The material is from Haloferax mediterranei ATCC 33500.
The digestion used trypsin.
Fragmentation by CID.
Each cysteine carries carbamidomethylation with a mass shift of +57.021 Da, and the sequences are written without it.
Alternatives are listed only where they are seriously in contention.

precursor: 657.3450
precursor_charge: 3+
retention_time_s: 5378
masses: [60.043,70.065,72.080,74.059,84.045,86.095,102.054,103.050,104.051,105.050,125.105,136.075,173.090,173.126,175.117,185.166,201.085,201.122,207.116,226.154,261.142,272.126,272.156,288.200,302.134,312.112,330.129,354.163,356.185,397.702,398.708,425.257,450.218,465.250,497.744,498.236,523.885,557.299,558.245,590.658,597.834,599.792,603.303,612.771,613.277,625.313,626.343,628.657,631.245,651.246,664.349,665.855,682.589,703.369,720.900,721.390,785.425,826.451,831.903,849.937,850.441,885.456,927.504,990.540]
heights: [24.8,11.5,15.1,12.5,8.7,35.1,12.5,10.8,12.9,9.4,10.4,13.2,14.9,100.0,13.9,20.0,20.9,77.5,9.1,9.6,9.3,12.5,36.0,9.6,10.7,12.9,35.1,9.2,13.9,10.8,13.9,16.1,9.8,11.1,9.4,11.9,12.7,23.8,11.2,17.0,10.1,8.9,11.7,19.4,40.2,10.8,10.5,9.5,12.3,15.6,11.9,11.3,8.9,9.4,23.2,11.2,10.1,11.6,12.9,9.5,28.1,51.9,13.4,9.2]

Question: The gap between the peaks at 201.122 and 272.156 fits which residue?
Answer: With a residue mass of 71.037, alanine (A) matches the gap of 71.034.

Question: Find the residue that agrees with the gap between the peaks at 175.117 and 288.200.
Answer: Peak-to-peak difference 113.083; matches leucine or isoleucine (L/I), residue mass 113.084.

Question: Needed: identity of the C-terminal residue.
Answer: Arginine, symbol R.

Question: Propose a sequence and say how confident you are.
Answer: {"SLAEELDVSVTTVSNHLR": "99%"}

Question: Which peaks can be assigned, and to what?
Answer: 60.04: imm(S); 72.08: imm(V); 74.06: imm(T); 84.05: imm(E-H2O); 86.10: imm(L/I); 102.05: imm(E); 173.09: internal-AE-CO; 173.13: a2; 175.12: y1; 201.09: internal-AE; 201.12: b2; 272.16: b3; 288.20: y2; 302.13: internal-DVS; 330.13: internal-AEE; 425.26: y3; 557.30: y10++; 597.83: y11-H2O++; 625.31: b6-H2O; 626.34: y5; 664.35: y12++; 720.90: y13++; 785.43: y14++; 826.45: y7; 849.94: y15++; 885.46: y16++; 927.50: y8

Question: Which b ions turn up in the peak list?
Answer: b2 and b3.

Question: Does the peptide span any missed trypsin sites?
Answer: No.

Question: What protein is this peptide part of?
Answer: AsnC family transcriptional regulator (lrp, I3R177), residues 24 to 41.